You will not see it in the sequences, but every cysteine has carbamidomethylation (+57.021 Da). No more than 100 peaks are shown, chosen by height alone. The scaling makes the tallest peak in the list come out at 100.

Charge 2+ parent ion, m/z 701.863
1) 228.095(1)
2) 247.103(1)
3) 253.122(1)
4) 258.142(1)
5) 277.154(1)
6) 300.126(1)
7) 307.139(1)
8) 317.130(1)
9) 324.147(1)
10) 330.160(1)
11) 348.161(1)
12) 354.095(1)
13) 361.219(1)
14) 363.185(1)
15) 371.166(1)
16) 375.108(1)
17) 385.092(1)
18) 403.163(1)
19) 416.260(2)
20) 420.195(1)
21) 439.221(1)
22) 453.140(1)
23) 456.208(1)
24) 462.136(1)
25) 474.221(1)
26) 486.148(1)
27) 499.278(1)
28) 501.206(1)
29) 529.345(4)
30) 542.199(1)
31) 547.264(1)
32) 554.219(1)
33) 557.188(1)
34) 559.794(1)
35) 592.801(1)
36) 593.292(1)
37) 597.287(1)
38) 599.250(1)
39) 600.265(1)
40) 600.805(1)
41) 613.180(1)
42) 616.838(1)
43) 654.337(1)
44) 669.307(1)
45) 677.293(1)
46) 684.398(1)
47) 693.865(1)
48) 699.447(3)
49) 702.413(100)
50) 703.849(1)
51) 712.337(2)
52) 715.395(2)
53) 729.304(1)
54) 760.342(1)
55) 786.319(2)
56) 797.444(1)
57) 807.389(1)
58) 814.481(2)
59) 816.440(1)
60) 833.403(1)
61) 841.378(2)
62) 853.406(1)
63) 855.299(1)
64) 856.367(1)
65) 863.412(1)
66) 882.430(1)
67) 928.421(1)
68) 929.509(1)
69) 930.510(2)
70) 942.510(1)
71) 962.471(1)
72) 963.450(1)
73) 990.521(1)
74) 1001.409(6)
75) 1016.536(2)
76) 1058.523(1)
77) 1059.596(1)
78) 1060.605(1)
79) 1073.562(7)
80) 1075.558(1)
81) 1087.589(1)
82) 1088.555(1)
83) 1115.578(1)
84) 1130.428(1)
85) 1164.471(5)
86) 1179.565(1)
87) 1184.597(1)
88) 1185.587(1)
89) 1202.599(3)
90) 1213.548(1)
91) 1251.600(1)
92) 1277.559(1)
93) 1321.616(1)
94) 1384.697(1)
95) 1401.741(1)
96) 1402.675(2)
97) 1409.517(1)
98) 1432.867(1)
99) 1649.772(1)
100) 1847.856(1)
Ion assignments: 416.26 = y3, 529.35 = y4, 699.45 = y6, 814.48 = y7, 929.51 = y8, 1016.54 = y9, 1073.56 = y10, 1202.60 = y11, 330.16 = b3, 474.22 = b5, 797.44 = y7-NH3, 1184.60 = y11-H2O, 592.80 = y11-H2O 2+, 593.29 = y11-NH3 2+, 456.21 = b5-H2O, 856.37 = b9-H2O
Leading candidate: SLEGSDDAVLLQR
Probability correct: 0.99
Modifications: none | Formula: C58H99N17O23 | Matched intensity: 15% | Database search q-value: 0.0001 | Source protein: Dystrophin (DMD, P11532) | Position in protein: 2765-2777 | Precursor neutral mass: 1401.711 Da

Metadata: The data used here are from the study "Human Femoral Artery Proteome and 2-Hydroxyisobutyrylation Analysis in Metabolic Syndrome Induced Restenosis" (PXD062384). Sample species: Homo sapiens. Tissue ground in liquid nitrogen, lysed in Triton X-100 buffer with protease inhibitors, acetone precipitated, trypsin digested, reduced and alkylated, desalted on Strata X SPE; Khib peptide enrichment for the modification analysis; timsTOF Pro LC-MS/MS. Cleavage enzyme: trypsin. Instrument | timsTOF Pro. The software merged each recognised isotope cluster into one peak at charge 1.